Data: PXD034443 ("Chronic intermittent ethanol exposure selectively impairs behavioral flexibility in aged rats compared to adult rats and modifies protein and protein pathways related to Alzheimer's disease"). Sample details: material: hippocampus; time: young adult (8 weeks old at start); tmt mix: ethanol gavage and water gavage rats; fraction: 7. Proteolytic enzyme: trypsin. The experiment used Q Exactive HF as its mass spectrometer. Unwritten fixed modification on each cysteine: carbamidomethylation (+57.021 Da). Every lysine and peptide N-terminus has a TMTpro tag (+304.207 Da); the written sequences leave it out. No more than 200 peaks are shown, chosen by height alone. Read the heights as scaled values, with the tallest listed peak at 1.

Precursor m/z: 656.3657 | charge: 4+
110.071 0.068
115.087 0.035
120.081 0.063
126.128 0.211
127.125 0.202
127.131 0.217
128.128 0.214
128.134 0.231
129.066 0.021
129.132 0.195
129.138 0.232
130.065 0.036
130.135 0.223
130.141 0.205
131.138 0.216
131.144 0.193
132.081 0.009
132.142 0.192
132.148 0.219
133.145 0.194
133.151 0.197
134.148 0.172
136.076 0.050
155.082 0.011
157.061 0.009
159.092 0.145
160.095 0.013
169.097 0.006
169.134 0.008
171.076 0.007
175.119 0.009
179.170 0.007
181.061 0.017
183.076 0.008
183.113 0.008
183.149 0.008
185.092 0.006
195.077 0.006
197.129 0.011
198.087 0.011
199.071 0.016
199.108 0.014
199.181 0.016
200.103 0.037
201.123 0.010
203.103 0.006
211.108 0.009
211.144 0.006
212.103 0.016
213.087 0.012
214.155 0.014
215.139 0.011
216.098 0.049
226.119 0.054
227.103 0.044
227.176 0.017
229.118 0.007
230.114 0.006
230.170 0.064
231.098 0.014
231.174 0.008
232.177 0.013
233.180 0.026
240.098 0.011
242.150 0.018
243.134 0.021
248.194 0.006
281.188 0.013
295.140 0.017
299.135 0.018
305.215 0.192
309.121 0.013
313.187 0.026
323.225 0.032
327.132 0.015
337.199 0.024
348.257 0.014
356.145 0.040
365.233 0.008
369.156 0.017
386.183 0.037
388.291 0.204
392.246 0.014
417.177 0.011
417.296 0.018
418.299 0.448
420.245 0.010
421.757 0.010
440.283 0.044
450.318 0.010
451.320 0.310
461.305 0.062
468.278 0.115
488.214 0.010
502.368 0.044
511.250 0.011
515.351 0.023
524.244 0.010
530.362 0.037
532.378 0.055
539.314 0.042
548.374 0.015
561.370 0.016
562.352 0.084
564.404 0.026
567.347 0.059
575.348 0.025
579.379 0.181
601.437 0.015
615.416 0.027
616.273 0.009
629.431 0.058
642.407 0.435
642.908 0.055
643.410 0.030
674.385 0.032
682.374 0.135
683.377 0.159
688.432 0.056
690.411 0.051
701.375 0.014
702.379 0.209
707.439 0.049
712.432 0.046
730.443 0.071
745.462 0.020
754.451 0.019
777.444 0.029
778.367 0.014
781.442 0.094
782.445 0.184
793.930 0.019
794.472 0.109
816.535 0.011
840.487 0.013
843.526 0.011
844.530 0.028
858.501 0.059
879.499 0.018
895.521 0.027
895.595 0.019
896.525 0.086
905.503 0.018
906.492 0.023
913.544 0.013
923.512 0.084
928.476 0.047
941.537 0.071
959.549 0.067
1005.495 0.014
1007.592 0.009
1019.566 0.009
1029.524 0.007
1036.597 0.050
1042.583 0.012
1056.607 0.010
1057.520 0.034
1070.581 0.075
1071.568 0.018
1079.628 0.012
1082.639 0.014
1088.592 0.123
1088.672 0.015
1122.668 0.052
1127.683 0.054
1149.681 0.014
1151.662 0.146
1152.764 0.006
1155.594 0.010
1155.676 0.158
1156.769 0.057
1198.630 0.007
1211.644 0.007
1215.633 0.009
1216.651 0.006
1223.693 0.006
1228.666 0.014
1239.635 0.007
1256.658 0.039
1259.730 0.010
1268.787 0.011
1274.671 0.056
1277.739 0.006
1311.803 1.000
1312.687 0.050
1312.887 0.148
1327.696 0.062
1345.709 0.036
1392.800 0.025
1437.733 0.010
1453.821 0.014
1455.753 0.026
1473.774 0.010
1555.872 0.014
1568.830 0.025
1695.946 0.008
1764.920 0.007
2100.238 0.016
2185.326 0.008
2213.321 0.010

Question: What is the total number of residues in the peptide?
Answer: Residues: 17.

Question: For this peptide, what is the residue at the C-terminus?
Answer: Lysine, i.e. K.

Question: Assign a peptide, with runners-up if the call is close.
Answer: LPQSQTEWAQLLESQQK (confidence 0.99)

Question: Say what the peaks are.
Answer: 126.128 [reporter ion], 127.125 [reporter ion], 127.131 [reporter ion], 128.128 [reporter ion], 128.134 [reporter ion], 129.132 [reporter ion], 129.138 [reporter ion], 130.135 [reporter ion], 130.141 [reporter ion], 131.138 [reporter ion], 131.144 [reporter ion], 132.142 [reporter ion], 132.148 [reporter ion], 133.145 [reporter ion], 133.151 [reporter ion], 134.148 [reporter ion], 159.092 [immonium W], 160.095 [immonium W M+1], 305.215 [cleaved tag], 313.187 [internal AQL], 386.183 [internal WAQ], 417.177 [internal TEW], 418.299 [b1], 451.320 [y1], 488.214 [internal TEWA], 515.351 [b2], 561.370 [y2-H2O], 562.352 [y2-NH3], 575.348 [y7 2+], 579.379 [y2], 615.416 [a3], 690.411 [y3-NH3], 707.439 [y3], 712.432 [b4-H2O], 730.443 [b4], 777.444 [y4-NH3], 794.472 [y4], 840.487 [b5-H2O], 858.501 [b5], 905.503 [y5-H2O], 906.492 [y5-NH3], 923.512 [y5], 941.537 [b6-H2O], 959.549 [b6], 1019.566 [y6-NH3], 1036.597 [y6], 1070.581 [b7-H2O], 1071.568 [b7-NH3], 1088.592 [b7], 1149.681 [y7], 1256.658 [b8-H2O], 1259.730 [y8-H2O], 1274.671 [b8], 1277.739 [y8], 1327.696 [b9-H2O], 1345.709 [b9], 1455.753 [b10-H2O], 1473.774 [b10], 1568.830 [b11-H2O]

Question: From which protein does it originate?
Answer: GRAM domain containing 1B (Gramd1b, A0ABK0LIC7), residues 815 to 831; the same sequence is also encoded elsewhere (other genes: 1).

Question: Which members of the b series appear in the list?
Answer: b1, b2, b4, b5, b6, b7, b8, b9 and b10.

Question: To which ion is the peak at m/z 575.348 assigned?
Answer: At m/z 575.348 the ion is y7 2+, which denotes the last 7 residues (LLESQQK), charge 2+.

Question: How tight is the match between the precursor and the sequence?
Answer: The m/z should be 656.3650 in theory, so the error is +1.0 ppm.